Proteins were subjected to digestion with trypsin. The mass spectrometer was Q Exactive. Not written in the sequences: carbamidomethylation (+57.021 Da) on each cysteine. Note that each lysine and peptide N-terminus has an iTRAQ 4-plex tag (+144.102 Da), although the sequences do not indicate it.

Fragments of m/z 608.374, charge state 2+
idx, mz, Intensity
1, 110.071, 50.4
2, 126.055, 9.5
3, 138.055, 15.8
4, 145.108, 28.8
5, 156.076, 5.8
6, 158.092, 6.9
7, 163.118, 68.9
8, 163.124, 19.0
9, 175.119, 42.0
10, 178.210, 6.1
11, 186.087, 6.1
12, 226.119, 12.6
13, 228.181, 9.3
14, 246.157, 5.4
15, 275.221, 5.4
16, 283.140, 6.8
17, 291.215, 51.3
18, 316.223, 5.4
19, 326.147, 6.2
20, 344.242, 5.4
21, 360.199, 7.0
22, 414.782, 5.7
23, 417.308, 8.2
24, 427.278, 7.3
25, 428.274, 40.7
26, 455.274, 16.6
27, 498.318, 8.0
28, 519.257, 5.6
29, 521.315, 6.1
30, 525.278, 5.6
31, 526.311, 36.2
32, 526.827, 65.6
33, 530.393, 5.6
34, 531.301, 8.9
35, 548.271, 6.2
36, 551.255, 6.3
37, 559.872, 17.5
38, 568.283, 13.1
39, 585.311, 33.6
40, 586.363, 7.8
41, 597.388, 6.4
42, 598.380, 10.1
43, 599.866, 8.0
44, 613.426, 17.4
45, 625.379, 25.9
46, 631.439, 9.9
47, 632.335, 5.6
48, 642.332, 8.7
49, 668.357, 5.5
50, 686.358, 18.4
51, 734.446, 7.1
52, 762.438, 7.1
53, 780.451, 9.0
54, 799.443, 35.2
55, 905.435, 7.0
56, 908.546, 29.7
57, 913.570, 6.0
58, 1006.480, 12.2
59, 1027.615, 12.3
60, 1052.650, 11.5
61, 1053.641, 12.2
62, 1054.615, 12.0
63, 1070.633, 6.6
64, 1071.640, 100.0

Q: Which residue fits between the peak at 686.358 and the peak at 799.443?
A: The residue matching the gap of 113.085 is leucine or isoleucine (L/I), residue mass 113.084.

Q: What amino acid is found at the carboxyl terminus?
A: Arginine (R)

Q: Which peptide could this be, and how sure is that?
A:
#1 KLTPQGQR, 0.99

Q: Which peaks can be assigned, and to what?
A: 175.119: y1, 360.199: y3, 585.311: y5, 686.358: y6, 799.443: y7, 417.308: b1, 530.393: b2, 631.439: b3, 913.570: b6, 521.315: b7^2, 158.092: y1-NH3, 568.283: y5-NH3, 613.426: b3-H2O, 599.866: precursor-NH3^2, 283.140: int(PQG), 145.108: tag ion

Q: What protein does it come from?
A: Small ribosomal subunit protein eS19 (Rps19, Q9CZX8), residues 122 to 129.

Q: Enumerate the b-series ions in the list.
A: b1, b2, b3, b6 and b7.

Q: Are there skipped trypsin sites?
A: 1, on the C-terminal side of K1.